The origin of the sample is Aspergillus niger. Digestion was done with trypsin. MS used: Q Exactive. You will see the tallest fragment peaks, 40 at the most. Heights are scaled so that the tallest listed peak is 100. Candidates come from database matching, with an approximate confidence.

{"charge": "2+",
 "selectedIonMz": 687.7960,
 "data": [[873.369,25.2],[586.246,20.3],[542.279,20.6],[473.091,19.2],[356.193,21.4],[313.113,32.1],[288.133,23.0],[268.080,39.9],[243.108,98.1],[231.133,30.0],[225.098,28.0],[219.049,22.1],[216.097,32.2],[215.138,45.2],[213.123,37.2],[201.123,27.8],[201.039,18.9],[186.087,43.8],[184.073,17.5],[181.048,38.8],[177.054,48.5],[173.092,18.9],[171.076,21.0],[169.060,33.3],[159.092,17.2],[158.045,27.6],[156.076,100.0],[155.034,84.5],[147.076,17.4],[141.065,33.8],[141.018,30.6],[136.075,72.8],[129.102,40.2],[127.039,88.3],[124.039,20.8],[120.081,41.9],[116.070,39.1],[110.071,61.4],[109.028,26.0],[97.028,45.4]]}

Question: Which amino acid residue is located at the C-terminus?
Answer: Histidine (H)

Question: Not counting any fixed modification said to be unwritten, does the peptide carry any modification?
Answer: The answer is no.

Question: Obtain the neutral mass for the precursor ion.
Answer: Take the m/z, subtract 1.00728, multiply what remains by 2, and you get 1373.577 Da.

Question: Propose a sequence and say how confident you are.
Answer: ANSGATWTDDISH
Confidence: confident, 99%

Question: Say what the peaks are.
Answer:
m/z 110.071: immonium H
m/z 156.076: y1
m/z 159.092: immonium W
m/z 169.060: b2-NH3
m/z 186.087: b2
m/z 216.097: internal SGA
m/z 225.098: y2-H2O
m/z 243.108: y2
m/z 313.113: b4-NH3
m/z 356.193: y3
m/z 586.246: y5
m/z 873.369: y7

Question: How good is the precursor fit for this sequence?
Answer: Theory gives m/z 687.7997; the error is then -5.3 ppm.

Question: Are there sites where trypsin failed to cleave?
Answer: It has none.

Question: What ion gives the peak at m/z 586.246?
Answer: That peak, m/z 586.246, is y5: the last 5 residues (DDISH), charge 1+.